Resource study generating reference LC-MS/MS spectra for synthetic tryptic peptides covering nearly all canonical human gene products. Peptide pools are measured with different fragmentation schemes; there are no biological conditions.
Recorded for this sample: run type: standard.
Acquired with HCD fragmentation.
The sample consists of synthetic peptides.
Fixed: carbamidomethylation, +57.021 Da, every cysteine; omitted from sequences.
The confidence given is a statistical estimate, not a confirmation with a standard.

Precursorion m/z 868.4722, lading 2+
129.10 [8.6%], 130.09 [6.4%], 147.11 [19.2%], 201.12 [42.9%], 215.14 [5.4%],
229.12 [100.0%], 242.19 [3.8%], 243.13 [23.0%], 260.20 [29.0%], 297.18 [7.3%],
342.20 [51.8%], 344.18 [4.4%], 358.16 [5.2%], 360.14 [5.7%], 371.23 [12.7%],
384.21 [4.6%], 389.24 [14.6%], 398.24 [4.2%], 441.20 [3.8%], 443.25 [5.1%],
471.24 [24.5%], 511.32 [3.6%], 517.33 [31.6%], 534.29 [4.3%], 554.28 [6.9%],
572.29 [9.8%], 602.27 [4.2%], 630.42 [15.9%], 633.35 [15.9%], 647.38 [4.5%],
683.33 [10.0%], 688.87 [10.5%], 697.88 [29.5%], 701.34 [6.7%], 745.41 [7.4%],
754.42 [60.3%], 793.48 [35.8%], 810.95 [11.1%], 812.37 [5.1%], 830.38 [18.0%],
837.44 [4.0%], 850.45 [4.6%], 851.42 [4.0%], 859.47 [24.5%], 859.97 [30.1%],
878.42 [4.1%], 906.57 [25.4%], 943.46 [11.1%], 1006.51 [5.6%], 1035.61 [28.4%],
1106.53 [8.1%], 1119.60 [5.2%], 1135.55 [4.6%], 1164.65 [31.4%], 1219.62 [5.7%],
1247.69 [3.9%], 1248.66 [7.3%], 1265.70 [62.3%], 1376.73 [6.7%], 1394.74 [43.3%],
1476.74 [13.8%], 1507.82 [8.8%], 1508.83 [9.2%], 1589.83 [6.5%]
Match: DLLETEEIYIKEIK
Match confidence: 99%
Mods: none
Elemental formula: C79H130N16O27
Monoisotopic mass: 1734.9291 Da
Mass error: +0.4 ppm
Matched intensity: 93%
Cleavages seen: 13 of 13
Residues the ladder does not order: none
Marked peaks: 147.11 is y1; 260.20 is y2; 389.24 is y3; 517.33 is y4; 630.42 is y5; 793.48 is y6; 906.57 is y7; 1035.61 is y8; 1164.65 is y9; 1265.70 is y10; 633.35 is y10^2; 1394.74 is y11; 697.88 is y11^2; 1507.82 is y12; 754.42 is y12^2; 810.95 is y13^2; 229.12 is b2; 342.20 is b3; 471.24 is b4; 572.29 is b5; 701.34 is b6; 830.38 is b7; 943.46 is b8; 1106.53 is b9; 1219.62 is b10; 1476.74 is b12; 1589.83 is b13; 129.10 is y1-H2O; 130.09 is y1-NH3; 242.19 is y2-H2O; 371.23 is y3-H2O; 1247.69 is y10-H2O; 1376.73 is y11-H2O; 688.87 is y11-H2O^2; 745.41 is y12-H2O^2; 554.28 is b5-H2O; 683.33 is b6-H2O; 812.37 is b7-H2O; 201.12 is a2; 443.25 is a4; 859.47 is precursor-H2O^2; 215.14 is internal-LE-CO; 243.13 is internal-LE; 344.18 is internal-LET; 360.14 is internal-ETE; 534.29 is internal-YIKE; 859.97 is precursor-H2O^2 M+1; 1508.83 is y12 M+1